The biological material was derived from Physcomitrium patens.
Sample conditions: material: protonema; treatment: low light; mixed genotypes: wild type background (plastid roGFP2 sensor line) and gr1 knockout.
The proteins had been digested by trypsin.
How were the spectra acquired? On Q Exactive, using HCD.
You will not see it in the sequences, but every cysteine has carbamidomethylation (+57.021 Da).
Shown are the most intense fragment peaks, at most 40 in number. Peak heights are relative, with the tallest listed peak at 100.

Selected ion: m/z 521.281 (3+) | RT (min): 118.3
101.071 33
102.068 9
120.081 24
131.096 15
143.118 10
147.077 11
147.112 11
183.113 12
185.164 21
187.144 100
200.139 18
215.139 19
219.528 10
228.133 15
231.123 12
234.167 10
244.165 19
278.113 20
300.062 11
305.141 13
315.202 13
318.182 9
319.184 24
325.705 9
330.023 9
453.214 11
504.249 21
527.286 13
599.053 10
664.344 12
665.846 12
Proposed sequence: TLQVIDLDHPDAPK (very high, 99%)
Calculated mass: 1560.8148 Da
Cleavages seen: 7 of 13
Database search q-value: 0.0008
Neutral mass: 1560.821 Da
Order not fixed by the main ion series: T1-L2, Q3-I5, D6-D8, P10-D11
Ions assigned:
101.071 33 imm. Q
102.068 9 unknown
120.081 24 unknown
131.096 15 unknown
143.118 10 unknown
147.077 11 unknown
147.112 11 y1
183.113 12 unknown
185.164 21 unknown
187.144 100 a2
200.139 18 QV-CO internal
215.139 19 b2
219.528 10 unknown
228.133 15 QV internal
231.123 12 unknown
234.167 10 unknown
244.165 19 y2
278.113 20 unknown
300.062 11 unknown
305.141 13 unknown
315.202 13 y3
318.182 9 unknown
319.184 24 unknown
325.705 9 unknown
330.023 9 unknown
453.214 11 unknown
504.249 21 y9(2+)
527.286 13 y5
599.053 10 unknown
664.344 12 y6
665.846 12 y12-NH3(2+)